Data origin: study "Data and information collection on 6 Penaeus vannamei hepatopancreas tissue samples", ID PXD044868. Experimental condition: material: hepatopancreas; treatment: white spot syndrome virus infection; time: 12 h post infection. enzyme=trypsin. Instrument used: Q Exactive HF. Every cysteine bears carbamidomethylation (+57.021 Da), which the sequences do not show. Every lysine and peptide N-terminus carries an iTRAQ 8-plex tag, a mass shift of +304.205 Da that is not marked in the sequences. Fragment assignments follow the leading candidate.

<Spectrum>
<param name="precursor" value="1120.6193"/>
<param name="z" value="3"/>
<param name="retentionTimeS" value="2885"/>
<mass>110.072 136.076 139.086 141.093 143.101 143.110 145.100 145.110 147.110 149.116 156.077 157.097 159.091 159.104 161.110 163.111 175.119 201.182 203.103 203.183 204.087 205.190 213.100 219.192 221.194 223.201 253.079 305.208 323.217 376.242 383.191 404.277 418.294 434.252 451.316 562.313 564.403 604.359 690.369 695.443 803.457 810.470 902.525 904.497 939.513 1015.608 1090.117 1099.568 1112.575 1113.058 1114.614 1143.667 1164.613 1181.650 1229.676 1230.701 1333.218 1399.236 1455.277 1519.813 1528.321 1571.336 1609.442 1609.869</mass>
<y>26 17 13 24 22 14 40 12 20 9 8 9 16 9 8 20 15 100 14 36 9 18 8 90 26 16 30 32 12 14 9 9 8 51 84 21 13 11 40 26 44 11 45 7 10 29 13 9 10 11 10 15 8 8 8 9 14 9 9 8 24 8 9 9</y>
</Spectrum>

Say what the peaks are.
451.32: y1
564.40: y2
695.44: y3
810.47: y4
939.51: y5
1181.65: y7
1229.68: y17^2+
434.25: b1
562.31: b2
690.37: b3
803.46: b4
902.53: b5
1015.61: b6
1143.67: b7
1230.70: b8
1090.12: b15^2+
1333.22: b19^2+
1455.28: b21^2+
1164.61: y7-NH3
1114.61: parent-H2O^3+

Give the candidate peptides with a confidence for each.
EQQIVIQSSGGLSKDEIEN(deam)MIK
How sure: confident, 99%
Other possibilities: none